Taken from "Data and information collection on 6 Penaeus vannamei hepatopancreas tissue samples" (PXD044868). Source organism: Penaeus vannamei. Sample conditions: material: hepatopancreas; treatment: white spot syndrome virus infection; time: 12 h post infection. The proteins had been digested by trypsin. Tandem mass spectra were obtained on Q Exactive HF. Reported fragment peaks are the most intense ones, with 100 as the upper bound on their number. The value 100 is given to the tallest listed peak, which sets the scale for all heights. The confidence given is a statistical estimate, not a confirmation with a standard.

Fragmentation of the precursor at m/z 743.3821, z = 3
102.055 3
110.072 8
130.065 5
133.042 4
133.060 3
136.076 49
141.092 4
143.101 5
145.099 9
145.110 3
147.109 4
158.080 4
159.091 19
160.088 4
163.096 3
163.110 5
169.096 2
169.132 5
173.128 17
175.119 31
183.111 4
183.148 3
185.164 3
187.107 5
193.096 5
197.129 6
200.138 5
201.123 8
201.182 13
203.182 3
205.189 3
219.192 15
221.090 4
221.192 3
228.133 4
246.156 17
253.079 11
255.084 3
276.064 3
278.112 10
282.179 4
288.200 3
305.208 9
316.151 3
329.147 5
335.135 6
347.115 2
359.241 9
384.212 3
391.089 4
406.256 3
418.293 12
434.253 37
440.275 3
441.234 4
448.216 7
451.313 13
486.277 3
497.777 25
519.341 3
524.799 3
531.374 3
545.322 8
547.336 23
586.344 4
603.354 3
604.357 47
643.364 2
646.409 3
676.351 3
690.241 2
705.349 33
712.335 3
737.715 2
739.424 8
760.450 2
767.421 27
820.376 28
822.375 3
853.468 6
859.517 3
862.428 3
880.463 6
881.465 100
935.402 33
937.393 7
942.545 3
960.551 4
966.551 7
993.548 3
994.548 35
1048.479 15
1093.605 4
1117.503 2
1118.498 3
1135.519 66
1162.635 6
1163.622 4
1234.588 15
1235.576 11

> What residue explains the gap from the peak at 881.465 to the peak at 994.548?
The spacing comes out at 113.083. That corresponds to leucine or isoleucine (L/I), residue mass 113.084.

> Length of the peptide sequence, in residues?
A total of 16 residues.

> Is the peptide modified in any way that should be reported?
Yes, modified as follows: an iTRAQ 8-plex tag on the N-terminus and carbamidomethylation on C12.

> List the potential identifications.
(+304.21)-ELGYNLVSLDDC(+57.02)WLAR 99%

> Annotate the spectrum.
{"b5": 881.465, "y9": 1135.519, "imm Y": 136.076, "b3": 604.357, "b1": 434.253, "b6": 994.548, "y7": 935.402, "y5": 705.349, "y1": 175.119, "y6": 820.376, "b4": 767.421, "b2": 547.336, "imm W": 159.091, "int SL-CO": 173.128, "y2": 246.156, "y10": 1234.588, "y8": 1048.479, "int YN": 278.112, "y3": 359.241, "int SL": 201.123, "y4": 545.322, "a4": 739.424, "a6": 966.551, "int LGYN": 448.216, "a5": 853.468, "b8-H2O": 1162.635, "int GYN": 335.135, "int VS": 187.107, "int NL-CO": 200.138, "int GY-CO": 193.096, "b7": 1093.605, "int DDC(+57.02)": 391.089, "imm C(cam)": 133.042, "int SL-H2O": 183.111, "b8-NH3": 1163.622, "b3-H2O": 586.344, "int NL": 228.133, "int GY": 221.090, "a1": 406.256, "y9-NH3": 1118.498, "a2": 519.341, "imm E": 102.055, "int SLD": 316.151, "int DC(+57.02)": 276.064, "int C(+57.02)W": 347.115, "int VS-H2O": 169.096, "prec-NH3³⁺": 737.715, "y9-H2O": 1117.503}

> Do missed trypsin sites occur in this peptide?
There are none.

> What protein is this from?
Alpha-galactosidase (C7M84_017177, A0A423SKV4), residues 73 to 88.

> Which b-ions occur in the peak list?
b1, b2, b3, b4, b5, b6 and b7.